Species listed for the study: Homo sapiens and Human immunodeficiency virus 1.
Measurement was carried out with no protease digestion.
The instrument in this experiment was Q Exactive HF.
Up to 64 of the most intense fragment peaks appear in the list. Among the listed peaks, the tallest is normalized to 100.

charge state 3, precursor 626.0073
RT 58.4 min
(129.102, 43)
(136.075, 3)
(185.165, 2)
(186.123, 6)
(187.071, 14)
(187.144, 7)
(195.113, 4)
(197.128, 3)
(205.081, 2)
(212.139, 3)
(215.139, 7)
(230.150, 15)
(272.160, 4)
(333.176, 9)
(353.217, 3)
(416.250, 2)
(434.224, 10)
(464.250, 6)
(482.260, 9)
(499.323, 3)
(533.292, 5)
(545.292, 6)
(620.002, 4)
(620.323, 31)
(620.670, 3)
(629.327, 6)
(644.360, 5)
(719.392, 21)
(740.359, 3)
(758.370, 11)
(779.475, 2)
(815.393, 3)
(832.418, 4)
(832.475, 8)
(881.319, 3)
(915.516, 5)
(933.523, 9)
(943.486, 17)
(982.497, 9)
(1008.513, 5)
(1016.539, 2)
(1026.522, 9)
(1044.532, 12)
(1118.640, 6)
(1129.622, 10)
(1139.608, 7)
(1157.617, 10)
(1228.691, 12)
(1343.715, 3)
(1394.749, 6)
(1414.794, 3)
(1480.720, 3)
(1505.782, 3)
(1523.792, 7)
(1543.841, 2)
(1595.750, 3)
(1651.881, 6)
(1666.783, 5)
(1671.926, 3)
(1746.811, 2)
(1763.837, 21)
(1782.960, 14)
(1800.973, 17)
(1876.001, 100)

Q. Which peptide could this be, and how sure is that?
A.
* [Gln->pyro-Glu]-QLKEFEGKTLVSVTKEG - high, 99%

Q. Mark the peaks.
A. 1876.001 p | 620.323 y6 | 719.392 y7 | 1800.973 b16 | 943.486 b8 | 230.150 KT internal | 187.071 y2-H2O | 1782.960 b16-H2O | 1044.532 b9 | 758.370 b6 | 434.224 y4 | 1157.617 b10 | 1129.622 a10 | 1026.522 b9-H2O | 482.260 b4 | 333.176 y3 | 933.523 y9 | 832.475 y8 | 1523.792 y14 | 1139.608 b10-H2O | 215.139 TL internal | 187.144 TL-CO internal | 1394.749 y13 | 1651.881 y15 | 186.123 GK internal | 464.250 b4-H2O | 629.327 b5 | 1118.640 y11 | 533.292 y5 | 915.516 y9-H2O | 620.002 p-H2O+++ | 197.128 a2 | 815.393 b7 | 1671.926 b15 | 212.139 KT-H2O internal | 1505.782 y14-H2O | 353.217 b3 | 1343.715 b12 | 740.359 b6-H2O | 1016.539 a9 | 205.081 y2 | 1543.841 b14 | 416.250 SVTK internal

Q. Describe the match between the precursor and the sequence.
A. Expected m/z 626.0069; deviation +0.6 ppm.

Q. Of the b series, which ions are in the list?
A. b3, b4, b5, b6, b7, b8, b9, b10, b12, b14, b15 and b16.

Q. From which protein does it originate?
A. Heat shock protein HSP 90-alpha (HSP90AA1, P07900, Homo sapiens), residues 532 to 548.

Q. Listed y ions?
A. y2, y3, y4, y5, y6, y7, y8, y9, y11, y13, y14 and y15.